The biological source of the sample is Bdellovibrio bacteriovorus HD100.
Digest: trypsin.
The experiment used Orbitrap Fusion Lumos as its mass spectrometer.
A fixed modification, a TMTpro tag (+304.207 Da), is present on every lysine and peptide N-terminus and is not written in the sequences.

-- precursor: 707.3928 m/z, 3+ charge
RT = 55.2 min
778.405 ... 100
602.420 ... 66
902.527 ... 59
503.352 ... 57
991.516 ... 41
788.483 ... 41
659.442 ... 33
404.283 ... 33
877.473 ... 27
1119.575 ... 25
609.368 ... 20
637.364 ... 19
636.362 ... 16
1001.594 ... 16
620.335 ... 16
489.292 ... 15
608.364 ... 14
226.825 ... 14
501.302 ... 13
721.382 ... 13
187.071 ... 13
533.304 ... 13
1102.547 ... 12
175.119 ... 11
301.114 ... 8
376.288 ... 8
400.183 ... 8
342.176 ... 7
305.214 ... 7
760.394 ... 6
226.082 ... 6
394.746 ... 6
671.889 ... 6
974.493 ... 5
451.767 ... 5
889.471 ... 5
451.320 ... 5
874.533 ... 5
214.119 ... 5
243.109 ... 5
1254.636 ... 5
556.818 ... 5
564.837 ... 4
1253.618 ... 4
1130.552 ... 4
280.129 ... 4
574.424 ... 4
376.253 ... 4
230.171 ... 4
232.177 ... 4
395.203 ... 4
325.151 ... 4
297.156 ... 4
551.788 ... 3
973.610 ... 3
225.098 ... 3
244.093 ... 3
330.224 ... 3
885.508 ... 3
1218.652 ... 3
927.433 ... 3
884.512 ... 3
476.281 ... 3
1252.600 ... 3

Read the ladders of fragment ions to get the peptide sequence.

The precursor is at m/z 707.3928, its charge is 3+, and its neutral mass is 2119.157 Da.

Stepping through the y ions from the C-terminus, beginning from water plus a proton (19.018):
y1 175.119: +156.101 = R
y? 476.281: +301.162 = a gap, not read here
y? 533.304: +57.023 = G
y? 620.335: +87.031 = S
y? 721.382: +101.047 = T
y? 778.405: +57.023 = G
y? 877.473: +99.068 = V
y? 991.516: +114.043 = N
y? 1119.575: +128.059 = Q
y? 1218.652: +99.077 = V
From the last y ion to the whole peptide (MH+): 901.51 = a gap, not read here

b fragments, read from the N-terminus, starting with one proton (1.007):
b1 404.283: +403.276 = V with the terminal +304.21
b2 503.352: +99.069 = V
b3 602.420: +99.068 = V
b4 659.442: +57.022 = G
b5 788.483: +129.041 = E
b6 902.527: +114.044 = N
b7 1001.594: +99.067 = V

What the steps support is VVVGENVQNVGTSG[301.162]R; they leave the rest open.

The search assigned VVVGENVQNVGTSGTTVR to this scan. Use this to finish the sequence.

Gap 301.162 -> TTV (301.164)
The peptide's calculated mass is 2119.156 Da.

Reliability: very high
Fragment matches:
175.119 y1
476.281 y4
533.304 y5
620.335 y6
721.382 y7
778.405 y8
877.473 y9
991.516 y10
1119.575 y11
1218.652 y12
404.283 b1
503.352 b2
602.420 b3
659.442 b4
788.483 b5
902.527 b6
1001.594 b7
760.394 y8-H2O
974.493 y10-NH3
1102.547 y11-NH3
884.512 b6-H2O
885.508 b6-NH3
376.288 a1
574.424 a3
874.533 a6
187.071 internal GE
214.119 internal NV
226.082 internal EN-H2O
243.109 internal QN
244.093 internal EN
301.114 internal GEN
342.176 internal NVQ
400.183 internal VGEN
305.214 whole tag